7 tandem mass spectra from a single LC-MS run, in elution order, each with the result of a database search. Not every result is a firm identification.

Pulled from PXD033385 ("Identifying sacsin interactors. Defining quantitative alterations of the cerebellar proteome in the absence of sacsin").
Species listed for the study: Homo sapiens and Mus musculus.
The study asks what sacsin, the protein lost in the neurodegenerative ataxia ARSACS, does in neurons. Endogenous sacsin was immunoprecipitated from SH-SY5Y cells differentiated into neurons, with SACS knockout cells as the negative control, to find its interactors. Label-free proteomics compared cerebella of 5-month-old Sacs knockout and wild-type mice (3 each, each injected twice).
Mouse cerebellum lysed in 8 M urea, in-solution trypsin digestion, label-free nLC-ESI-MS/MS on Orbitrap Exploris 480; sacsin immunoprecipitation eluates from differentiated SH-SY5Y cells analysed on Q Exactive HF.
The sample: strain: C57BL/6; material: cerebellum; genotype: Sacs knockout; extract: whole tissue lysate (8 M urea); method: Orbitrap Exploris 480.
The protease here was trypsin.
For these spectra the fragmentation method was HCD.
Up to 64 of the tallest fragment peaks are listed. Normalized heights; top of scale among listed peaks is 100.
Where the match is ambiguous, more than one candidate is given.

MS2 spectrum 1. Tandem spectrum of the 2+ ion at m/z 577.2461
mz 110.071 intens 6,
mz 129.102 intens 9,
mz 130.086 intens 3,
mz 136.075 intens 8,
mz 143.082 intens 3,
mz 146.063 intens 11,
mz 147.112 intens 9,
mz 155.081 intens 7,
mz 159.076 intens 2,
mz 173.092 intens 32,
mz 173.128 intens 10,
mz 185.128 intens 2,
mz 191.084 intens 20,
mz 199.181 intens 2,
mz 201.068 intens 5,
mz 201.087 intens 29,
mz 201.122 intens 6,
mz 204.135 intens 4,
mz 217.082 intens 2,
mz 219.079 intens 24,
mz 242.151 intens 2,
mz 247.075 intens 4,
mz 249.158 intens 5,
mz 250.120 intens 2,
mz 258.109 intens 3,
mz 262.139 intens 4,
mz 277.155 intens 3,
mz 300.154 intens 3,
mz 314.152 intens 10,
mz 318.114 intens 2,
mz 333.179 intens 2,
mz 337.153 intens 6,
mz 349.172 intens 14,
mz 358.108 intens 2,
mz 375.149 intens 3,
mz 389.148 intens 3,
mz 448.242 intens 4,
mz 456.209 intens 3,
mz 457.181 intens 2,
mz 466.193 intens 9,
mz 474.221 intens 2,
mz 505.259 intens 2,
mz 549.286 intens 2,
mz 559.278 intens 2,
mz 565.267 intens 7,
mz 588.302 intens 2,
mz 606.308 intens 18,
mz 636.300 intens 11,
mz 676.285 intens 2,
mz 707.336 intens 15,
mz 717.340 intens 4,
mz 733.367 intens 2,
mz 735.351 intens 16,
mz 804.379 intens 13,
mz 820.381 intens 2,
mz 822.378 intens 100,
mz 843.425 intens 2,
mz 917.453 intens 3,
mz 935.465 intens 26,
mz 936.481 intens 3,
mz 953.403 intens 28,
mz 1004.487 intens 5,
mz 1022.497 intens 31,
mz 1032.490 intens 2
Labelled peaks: 147.112 is y1, 250.120 is y2, 337.153 is y3, 466.193 is y4, 565.267 is y5, 636.300 is y6, 707.336 is y7, 953.403 is y9, 201.087 is b2, 129.102 is y1-H2O, 130.086 is y1-NH3, 173.092 is a2, 143.082 is AA internal, 217.082 is ES internal, 219.079 is MD-CO internal, 242.151 is AAV internal, 247.075 is MD internal, 258.109 is DAA internal, 300.154 is AVE internal, 389.148 is MDAA internal
First choice: AEMDAAVESCK (confident, 99%)
Mass error: -1.3 ppm
Bonds covered: 8 of 10

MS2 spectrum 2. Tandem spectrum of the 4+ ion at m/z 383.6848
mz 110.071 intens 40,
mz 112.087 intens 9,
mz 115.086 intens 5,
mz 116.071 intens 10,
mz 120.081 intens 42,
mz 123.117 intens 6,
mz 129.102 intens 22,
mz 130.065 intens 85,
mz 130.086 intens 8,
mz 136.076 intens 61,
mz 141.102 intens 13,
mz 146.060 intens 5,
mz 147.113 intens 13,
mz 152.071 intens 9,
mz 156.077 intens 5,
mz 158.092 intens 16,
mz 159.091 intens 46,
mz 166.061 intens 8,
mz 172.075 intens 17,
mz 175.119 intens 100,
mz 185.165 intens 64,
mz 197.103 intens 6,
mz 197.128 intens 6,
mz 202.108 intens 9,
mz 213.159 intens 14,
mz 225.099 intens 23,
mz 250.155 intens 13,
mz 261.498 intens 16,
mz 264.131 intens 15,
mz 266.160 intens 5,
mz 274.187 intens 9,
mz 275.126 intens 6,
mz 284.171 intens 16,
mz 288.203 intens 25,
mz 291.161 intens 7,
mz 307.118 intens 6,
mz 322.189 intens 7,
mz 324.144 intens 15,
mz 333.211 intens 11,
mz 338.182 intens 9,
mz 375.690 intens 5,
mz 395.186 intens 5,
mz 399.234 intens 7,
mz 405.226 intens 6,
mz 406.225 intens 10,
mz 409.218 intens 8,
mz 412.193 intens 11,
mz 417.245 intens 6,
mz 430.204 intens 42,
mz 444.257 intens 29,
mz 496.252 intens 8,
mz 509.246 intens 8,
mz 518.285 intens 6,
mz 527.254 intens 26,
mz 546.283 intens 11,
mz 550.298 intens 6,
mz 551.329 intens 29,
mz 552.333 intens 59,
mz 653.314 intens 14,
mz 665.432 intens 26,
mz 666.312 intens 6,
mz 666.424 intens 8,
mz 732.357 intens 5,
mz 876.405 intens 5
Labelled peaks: 175.119 is y1, 158.092 is y3++, 430.204 is y4, 527.254 is y5, 264.131 is y5++, 225.099 is b2, 338.182 is b3, 409.218 is b4, 546.283 is b5, 732.357 is b6, 412.193 is y4-H2O, 509.246 is y5-H2O, 197.103 is a2, 518.285 is a5, 322.189 is HIA internal, 110.071 is imm. H, 112.087 is imm. R-NH3, 159.091 is imm. W
First choice: SHIAHWWSPDGT(-18.01)R (leaning, 65%); SHIAHWWSPD(-18.01)GTR (doubtful, 25%)
Localization is not certain.

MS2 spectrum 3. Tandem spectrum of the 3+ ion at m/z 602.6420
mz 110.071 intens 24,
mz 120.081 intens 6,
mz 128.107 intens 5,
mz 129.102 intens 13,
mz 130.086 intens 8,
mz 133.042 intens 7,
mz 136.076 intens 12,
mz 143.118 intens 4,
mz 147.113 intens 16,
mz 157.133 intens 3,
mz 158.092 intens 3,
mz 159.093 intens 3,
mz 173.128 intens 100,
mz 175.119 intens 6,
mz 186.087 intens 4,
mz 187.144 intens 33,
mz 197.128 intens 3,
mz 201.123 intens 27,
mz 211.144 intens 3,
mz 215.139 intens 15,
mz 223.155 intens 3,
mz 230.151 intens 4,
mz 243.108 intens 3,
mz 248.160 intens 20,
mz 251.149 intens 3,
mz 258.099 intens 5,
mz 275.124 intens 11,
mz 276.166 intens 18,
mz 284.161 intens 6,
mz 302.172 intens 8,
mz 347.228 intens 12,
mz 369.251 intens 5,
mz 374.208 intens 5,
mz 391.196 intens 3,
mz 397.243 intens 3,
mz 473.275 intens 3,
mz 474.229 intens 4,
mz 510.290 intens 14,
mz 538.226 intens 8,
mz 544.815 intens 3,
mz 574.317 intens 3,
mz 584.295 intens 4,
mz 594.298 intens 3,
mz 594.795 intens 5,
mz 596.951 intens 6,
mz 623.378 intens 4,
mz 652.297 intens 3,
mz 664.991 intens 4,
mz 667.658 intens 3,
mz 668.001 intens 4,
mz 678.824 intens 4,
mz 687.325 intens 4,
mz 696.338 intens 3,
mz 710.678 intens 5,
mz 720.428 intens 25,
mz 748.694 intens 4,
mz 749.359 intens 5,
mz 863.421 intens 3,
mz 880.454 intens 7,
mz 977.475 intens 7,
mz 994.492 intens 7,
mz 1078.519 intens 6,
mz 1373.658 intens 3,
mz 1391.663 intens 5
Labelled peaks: 147.113 is y1, 248.160 is y2, 347.228 is y3, 510.290 is y4, 623.378 is y5, 720.428 is y6, 880.454 is y7, 977.475 is y8, 1078.519 is y9, 1391.663 is y12, 696.338 is y12++, 201.123 is b2, 302.172 is b3, 129.102 is y1-H2O, 130.086 is y1-NH3, 230.151 is y2-H2O, 594.795 is y10-H2O++, 652.297 is y11-NH3++, 1373.658 is y12-H2O, 687.325 is y12-H2O++, 284.161 is b3-H2O, 397.243 is b4-H2O, 173.128 is a2, 158.092 is AN-CO internal, 186.087 is AN internal, 187.144 is IT-CO internal, 197.128 is IT-H2O internal, 211.144 is PL internal, 215.139 is IT internal, 243.108 is NQ internal, 374.208 is PLY internal, 473.275 is PLYV internal, 133.042 is imm. C(cam), 136.076 is imm. Y
First choice: SITIANQTN(-17.03)C(+57.02)PLYVTK (tentative, 50%); SITIAN(-17.03)QTNC(+57.02)PLYVTK (doubtful, 15%); SITIANQ(-17.03)TNC(+57.02)PLYVTK (doubtful, 5%)
Localization is not certain.

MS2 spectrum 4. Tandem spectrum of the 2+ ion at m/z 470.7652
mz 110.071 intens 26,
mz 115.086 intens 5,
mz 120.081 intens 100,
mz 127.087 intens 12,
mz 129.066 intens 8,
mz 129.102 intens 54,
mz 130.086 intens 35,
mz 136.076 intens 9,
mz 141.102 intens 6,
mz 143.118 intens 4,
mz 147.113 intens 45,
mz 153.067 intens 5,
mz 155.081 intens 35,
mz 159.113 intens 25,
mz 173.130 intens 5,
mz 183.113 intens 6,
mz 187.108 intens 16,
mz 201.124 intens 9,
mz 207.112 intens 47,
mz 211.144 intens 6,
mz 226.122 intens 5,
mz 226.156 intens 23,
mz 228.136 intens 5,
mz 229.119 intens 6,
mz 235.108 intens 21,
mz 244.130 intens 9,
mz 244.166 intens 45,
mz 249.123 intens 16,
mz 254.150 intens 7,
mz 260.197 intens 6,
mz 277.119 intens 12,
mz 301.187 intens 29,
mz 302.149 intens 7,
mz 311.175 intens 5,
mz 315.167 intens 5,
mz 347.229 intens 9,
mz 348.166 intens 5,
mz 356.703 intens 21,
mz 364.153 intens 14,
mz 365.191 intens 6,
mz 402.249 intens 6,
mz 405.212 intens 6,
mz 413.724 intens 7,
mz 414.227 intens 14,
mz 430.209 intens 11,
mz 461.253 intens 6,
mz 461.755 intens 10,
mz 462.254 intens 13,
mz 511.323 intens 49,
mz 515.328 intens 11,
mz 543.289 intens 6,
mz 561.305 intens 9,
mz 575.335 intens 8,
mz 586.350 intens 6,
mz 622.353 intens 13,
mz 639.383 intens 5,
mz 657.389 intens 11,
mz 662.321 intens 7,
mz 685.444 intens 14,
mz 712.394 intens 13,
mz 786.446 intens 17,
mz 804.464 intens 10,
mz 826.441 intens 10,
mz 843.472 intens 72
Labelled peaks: 147.113 is y1, 244.166 is y2, 301.187 is y3, 511.323 is y5, 639.383 is y6, 786.446 is y7, 843.472 is y8, 155.081 is b2, 302.149 is b3, 430.209 is b4, 129.102 is y1-H2O, 130.086 is y1-NH3, 226.156 is y2-H2O, 622.353 is y6-NH3, 826.441 is y8-NH3, 413.724 is y8-NH3++, 127.087 is a2, 462.254 is precursor-NH3++, 211.144 is PI internal, 120.081 is imm. F
First choice: PGFQPIGPK (confident, 99%)
Mass error: -2.1 ppm
Bonds covered: 7 of 8

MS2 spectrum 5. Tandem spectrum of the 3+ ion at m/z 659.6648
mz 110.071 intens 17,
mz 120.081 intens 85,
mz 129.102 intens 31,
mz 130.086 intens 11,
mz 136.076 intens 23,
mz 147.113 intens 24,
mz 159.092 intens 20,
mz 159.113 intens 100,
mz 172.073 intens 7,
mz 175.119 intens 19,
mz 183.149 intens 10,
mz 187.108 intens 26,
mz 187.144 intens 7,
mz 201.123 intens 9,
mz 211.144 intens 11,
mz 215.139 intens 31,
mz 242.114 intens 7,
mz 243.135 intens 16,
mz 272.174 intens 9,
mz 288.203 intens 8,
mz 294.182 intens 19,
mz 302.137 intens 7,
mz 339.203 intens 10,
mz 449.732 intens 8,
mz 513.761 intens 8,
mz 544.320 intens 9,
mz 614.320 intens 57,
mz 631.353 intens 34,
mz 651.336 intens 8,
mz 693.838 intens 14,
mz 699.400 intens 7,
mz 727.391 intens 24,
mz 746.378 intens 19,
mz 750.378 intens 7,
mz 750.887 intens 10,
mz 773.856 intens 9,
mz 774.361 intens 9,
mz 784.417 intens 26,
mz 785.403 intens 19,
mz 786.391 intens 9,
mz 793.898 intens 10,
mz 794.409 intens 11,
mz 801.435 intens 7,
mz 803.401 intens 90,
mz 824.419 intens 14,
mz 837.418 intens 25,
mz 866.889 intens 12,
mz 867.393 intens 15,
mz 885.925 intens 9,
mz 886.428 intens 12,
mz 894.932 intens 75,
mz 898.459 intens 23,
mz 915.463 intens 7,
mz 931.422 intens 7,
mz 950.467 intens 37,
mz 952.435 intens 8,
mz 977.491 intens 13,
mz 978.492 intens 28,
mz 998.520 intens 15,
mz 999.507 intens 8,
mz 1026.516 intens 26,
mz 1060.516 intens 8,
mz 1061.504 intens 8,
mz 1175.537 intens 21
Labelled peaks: 175.119 is y1, 288.203 is y2, 544.320 is y4, 631.353 is y5, 746.378 is y6, 803.401 is y7, 950.467 is y8, 727.391 is b5, 784.417 is b6, 898.459 is b7, 449.732 is b7++, 1026.516 is b8, 513.761 is b8++, 1060.516 is y9-H2O, 1061.504 is y9-NH3, 1175.537 is y10-NH3, 699.400 is a5, 998.520 is a8, 172.073 is GN internal, 120.081 is imm. F, 136.076 is imm. Y
First choice: YRFFLGNQFGDSQQLR selected as M+1 (confident, 99%)
Bonds covered: 10 of 15

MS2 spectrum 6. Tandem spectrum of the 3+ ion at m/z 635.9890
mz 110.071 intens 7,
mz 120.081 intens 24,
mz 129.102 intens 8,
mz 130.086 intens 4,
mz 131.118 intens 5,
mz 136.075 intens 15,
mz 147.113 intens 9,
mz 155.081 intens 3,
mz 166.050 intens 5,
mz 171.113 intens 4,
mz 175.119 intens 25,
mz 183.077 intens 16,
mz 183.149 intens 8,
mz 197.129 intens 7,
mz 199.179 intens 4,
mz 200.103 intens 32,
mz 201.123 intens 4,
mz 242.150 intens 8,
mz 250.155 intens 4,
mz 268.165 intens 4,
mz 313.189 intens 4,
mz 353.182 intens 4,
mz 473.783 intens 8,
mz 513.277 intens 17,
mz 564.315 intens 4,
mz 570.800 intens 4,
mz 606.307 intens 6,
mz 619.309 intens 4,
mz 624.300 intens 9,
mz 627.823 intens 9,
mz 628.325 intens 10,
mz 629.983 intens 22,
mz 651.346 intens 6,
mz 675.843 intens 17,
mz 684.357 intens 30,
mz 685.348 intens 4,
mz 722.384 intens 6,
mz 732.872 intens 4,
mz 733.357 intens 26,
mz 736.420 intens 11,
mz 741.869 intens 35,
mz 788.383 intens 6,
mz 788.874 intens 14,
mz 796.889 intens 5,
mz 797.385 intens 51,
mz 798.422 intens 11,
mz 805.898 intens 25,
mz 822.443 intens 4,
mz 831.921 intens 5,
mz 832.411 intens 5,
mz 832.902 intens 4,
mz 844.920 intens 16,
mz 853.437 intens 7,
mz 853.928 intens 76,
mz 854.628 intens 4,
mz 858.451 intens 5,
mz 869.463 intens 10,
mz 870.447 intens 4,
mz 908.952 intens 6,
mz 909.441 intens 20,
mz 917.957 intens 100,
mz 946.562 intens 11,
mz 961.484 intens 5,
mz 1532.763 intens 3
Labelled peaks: 175.119 is y1, 564.315 is y4, 651.346 is y5, 722.384 is y6, 513.277 is y8++, 675.843 is y11++, 733.357 is y12++, 797.385 is y13++, 853.928 is y14++, 917.957 is y15++, 200.103 is b2, 313.189 is b3, 353.182 is y6-NH3++, 788.383 is y13-H2O++, 788.874 is y13-NH3++, 844.920 is y14-H2O++, 908.952 is y15-H2O++, 909.441 is y15-NH3++, 183.077 is b2-NH3, 629.983 is precursor-H2O+++, 242.150 is QL internal, 120.081 is imm. F
First choice: AQLQDLN(-17.03)DRFASFIER (tentative, 40%); AQLQ(-17.03)DLNDRFASFIER (doubtful, 35%)
Localization is not certain.

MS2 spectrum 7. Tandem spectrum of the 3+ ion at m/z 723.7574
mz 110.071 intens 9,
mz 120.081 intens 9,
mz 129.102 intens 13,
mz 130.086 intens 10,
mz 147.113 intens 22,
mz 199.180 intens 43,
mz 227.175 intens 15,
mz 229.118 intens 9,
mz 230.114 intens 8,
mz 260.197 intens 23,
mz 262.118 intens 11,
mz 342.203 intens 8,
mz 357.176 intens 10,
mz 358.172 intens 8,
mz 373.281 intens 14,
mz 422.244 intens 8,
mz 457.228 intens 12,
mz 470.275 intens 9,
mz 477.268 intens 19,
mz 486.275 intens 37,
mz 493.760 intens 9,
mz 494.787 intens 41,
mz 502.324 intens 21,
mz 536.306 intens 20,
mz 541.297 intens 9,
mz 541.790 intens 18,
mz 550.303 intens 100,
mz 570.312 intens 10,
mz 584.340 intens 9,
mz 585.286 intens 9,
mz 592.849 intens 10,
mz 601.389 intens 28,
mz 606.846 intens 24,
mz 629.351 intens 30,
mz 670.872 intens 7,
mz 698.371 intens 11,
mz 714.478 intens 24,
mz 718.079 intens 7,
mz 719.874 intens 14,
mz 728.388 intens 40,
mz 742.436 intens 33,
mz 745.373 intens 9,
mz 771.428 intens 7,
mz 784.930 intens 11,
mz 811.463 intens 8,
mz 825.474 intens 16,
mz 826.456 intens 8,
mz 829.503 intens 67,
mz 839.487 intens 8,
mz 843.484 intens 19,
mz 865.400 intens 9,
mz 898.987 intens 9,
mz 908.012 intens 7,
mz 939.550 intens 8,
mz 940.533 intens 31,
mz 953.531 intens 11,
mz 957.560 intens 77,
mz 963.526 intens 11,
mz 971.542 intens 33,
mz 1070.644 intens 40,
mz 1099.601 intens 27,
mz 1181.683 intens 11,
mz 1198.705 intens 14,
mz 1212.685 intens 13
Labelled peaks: 147.113 is y1, 260.197 is y2, 373.281 is y3, 502.324 is y4, 601.389 is y5, 714.478 is y6, 829.503 is y7, 957.560 is y8, 1070.644 is y9, 1198.705 is y10, 839.487 is y14++, 908.012 is y15++, 227.175 is b2, 629.351 is b5, 742.436 is b6, 843.484 is b7, 422.244 is b7++, 971.542 is b8, 486.275 is b8++, 1099.601 is b9, 550.303 is b9++, 1212.685 is b10, 606.846 is b10++, 670.872 is b11++, 728.388 is b12++, 784.930 is b13++, 898.987 is b15++, 129.102 is y1-H2O, 130.086 is y1-NH3, 939.550 is y8-H2O, 940.533 is y8-NH3, 470.275 is y8-H2O++, 1181.683 is y10-NH3, 963.526 is y16-NH3++, 825.474 is b7-H2O, 826.456 is b7-NH3, 953.531 is b8-H2O, 477.268 is b8-H2O++, 541.297 is b9-H2O++, 541.790 is b9-NH3++, 719.874 is b12-NH3++, 199.180 is a2, 718.079 is precursor-NH3+++, 229.118 is DI internal, 230.114 is TQ internal, 342.203 is IVE internal, 357.176 is LQD internal, 358.172 is TQQ internal, 457.228 is DIVE internal, 110.071 is imm. H
First choice: LLQHHITQQLQDIVEILK (fairly confident, 90%)
Mass error: +8.6 ppm
Bonds covered: 16 of 17